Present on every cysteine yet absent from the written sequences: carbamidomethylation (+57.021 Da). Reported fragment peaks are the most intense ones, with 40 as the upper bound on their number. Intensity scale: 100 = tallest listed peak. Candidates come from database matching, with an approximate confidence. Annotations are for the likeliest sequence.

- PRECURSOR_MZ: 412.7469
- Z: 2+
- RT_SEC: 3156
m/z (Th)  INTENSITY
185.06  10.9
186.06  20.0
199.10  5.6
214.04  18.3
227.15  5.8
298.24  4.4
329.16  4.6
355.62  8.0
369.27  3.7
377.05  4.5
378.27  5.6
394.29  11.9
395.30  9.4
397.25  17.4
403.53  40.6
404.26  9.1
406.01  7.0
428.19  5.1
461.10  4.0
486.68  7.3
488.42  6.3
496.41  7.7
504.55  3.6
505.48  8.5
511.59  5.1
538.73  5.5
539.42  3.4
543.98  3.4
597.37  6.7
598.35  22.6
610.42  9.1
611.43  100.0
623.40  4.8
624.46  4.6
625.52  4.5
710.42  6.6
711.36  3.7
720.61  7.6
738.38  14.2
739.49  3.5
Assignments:
185.06  y1
298.24  y2
397.25  y3
496.41  y4
611.43  y5
710.42  y6
355.62  y6^2
214.04  b2
329.16  b3
428.19  b4
623.40  b6-NH3
186.06  a2
403.53  p-H2O^2
711.36  y6 isotope
First choice: NVDVVLR(+10.01) [almost certain]
Modified residues: a heavy SILAC label on R7
Monoisotopic mass: 823.4791 Da
Precursor error: +0.2 ppm
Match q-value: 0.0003
From protein: Uncharacterized protein (NWMN_1499, A0A0H3K8U2)
Organism: Staphylococcus aureus
Observed mass: 823.479 Da
Stretches of unproven order: none

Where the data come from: The sample was taken from Staphylococcus aureus subsp. aureus str. Newman. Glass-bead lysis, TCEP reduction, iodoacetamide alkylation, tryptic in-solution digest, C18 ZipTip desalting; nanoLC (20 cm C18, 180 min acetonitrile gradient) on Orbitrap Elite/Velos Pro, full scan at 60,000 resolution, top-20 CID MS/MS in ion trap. For digestion, trypsin was used. MS/MS fragmentation: CID. Fragments were measured at unit resolution, so match them within 0.5 m/z.